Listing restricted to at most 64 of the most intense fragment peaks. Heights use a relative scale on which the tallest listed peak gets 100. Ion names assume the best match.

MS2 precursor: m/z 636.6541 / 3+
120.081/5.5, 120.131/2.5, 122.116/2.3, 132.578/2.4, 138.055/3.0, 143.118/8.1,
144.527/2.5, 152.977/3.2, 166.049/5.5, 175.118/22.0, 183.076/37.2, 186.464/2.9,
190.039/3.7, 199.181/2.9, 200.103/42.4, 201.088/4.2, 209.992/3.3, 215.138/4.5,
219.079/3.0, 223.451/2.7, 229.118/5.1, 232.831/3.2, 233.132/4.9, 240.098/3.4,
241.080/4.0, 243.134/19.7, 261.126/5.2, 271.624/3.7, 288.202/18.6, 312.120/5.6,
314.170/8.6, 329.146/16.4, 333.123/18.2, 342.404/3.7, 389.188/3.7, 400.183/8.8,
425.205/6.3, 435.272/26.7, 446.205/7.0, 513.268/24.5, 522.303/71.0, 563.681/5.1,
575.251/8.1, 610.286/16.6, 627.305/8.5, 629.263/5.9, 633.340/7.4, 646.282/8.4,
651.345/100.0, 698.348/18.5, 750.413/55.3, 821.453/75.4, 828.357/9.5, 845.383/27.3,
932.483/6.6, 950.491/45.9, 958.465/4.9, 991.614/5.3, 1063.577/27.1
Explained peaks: y1 +R at 175.118; y2 +L at 288.202; y3 +F at 435.272; y4 +S at 522.303; y5 +E at 651.345; y6 +V at 750.413; y7 +A at 821.453; y8 +E at 950.491; y9 +I at 1063.577; b2 +AQ at 200.103; b3 +E at 329.146; b4 +A at 400.183; b5 +L at 513.268; b6 +N at 627.305; b7 +A at 698.348; b8 +M(+15.99) at 845.383; b9 +I at 958.465; y5-H2O at 633.340; y8-H2O at 932.483; b2-NH3 at 183.076; b3-NH3 at 312.120; b6-NH3 at 610.286; b8-NH3 at 828.357; EA internal at 201.088; IE-CO internal at 215.138; AM(+15.99) internal at 219.079; VE internal at 229.118; M(+15.99)I-CO internal at 233.132; IE internal at 243.134; M(+15.99)I internal at 261.126; EAL internal at 314.170; NAM(+15.99) internal at 333.123; LNAM(+15.99) internal at 446.205; imm. F at 120.081
Sequence: AQEALNAM(+15.99)IEAVESFLR
Posterior probability: 99%
Modifications: oxidation on M8
Elemental formula: C82H134N22O28S
Precursor error: -2.8 ppm
Explained intensity: 88%
Bond coverage: 15 of 16
Order not shown by the fragments: A1-Q2

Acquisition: Organism of origin: Homo sapiens. Protease: trypsin. Spectra were acquired by HCD fragmentation.